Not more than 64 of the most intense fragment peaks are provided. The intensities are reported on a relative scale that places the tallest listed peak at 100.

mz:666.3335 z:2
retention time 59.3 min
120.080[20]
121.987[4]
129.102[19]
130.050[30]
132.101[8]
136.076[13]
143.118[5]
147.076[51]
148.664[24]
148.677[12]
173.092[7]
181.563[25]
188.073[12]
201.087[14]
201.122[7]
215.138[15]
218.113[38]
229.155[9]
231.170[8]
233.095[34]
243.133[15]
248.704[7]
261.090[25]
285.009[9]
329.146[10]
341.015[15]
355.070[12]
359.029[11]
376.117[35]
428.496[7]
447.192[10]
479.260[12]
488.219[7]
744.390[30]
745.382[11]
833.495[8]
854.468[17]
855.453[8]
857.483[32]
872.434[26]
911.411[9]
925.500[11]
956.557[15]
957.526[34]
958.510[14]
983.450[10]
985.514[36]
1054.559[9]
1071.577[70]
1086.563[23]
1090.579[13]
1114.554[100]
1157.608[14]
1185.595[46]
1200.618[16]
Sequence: MEDVIRQIEAQ
Match probability: 0.99
Intensity explained: 62%
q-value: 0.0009
Protein's organism: Homo sapiens
Stretches of unproven order: R6-Q7
Fragment matches:
120.080[20] <?>
121.987[4] <?>
129.102[19] <?>
130.050[30] <y1-NH3>
132.101[8] <?>
136.076[13] <?>
143.118[5] <?>
147.076[51] <y1>
148.664[24] <?>
148.677[12] <?>
173.092[7] <?>
181.563[25] <?>
188.073[12] <?>
201.087[14] <y2-NH3>
201.122[7] <?>
215.138[15] <int(IE-CO)>
218.113[38] <y2>
229.155[9] <?>
231.170[8] <?>
233.095[34] <a2>
243.133[15] <int(IE)>
248.704[7] <?>
261.090[25] <b2>
285.009[9] <?>
329.146[10] <y3-H2O>
341.015[15] <?>
355.070[12] <?>
359.029[11] <?>
376.117[35] <b3>
428.496[7] <?>
447.192[10] <?>
479.260[12] <?>
488.219[7] <?>
744.390[30] <y6>
745.382[11] <?>
833.495[8] <?>
854.468[17] <?>
855.453[8] <?>
857.483[32] <y7>
872.434[26] <b7>
911.411[9] <?>
925.500[11] <?>
956.557[15] <y8>
957.526[34] <?>
958.510[14] <?>
983.450[10] <?>
985.514[36] <b8>
1054.559[9] <y9-NH3>
1071.577[70] <y9>
1086.563[23] <a9>
1090.579[13] <?>
1114.554[100] <b9>
1157.608[14] <?>
1185.595[46] <b10>
1200.618[16] <y10>

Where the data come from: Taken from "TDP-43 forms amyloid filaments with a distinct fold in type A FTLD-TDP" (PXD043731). The analysed material came from Homo sapiens. Digest: chymotrypsin. MS2 spectra: HCD, acquired on Orbitrap Eclipse.